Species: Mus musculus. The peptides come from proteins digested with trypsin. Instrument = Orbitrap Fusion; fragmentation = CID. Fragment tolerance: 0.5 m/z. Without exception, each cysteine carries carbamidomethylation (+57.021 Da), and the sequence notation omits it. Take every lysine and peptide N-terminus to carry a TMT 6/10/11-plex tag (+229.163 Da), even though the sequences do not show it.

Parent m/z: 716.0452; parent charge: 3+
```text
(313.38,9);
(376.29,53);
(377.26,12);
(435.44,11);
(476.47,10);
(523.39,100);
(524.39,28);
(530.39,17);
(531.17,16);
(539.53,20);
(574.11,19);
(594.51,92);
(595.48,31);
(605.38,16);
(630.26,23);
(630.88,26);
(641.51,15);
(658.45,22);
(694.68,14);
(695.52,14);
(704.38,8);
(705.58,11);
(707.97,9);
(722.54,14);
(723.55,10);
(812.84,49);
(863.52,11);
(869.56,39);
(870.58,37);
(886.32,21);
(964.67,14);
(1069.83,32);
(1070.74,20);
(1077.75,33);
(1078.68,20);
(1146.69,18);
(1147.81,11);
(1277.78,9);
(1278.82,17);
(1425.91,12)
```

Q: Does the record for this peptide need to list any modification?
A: Yes, it has oxidation on M14.

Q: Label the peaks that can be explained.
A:
376.29	y1
523.39	y2
594.51	y3
722.54	y4
869.56	y5
435.44	y5 2+
1069.83	y7
605.38	b3
863.52	b6
1077.75	b8
539.53	b8 2+
1277.78	b10
812.84	b13 2+
886.32	b14 2+
705.58	y4-NH3
530.39	b8-H2O 2+
1146.69	b9-H2O
574.11	b9-H2O 2+
964.67	y6-H2O or b7
377.26	y1 iso1
524.39	y2 iso1
595.48	y3 iso1
1070.74	y7 iso1
1078.68	b8 iso1
1147.81	b9-H2O iso1

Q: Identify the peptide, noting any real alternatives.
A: DPYSGNTISLFQAM[Oxidation]K - 99%

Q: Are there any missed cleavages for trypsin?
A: Missed cleavages: none.

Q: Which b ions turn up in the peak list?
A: b3, b6, b8, b10, b13 and b14.